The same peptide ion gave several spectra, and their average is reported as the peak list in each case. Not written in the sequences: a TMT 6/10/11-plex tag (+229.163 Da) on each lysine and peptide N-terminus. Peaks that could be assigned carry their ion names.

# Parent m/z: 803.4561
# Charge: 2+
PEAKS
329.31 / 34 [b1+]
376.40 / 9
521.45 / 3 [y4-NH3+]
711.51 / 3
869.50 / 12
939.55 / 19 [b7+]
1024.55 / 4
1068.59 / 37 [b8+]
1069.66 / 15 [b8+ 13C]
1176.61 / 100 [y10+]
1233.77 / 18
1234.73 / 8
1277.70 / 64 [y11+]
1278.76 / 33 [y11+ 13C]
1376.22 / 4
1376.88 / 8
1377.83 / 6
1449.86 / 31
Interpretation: VTPEVIAEYTVR (confidence 0.85) or VTPEVIAQ(deam)YTVR (confidence 0.05)
Formula: C70[13C]4H121N16[15N]O22
Explained intensity: 75%
Bonds covered: 4 of 11
Order not shown by the fragments: P3-A7, Y9-R12

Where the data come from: The sample analysed here came from Zea mays. Dissociation method: CID. The fragment scans are low resolution (about ±0.5 m/z).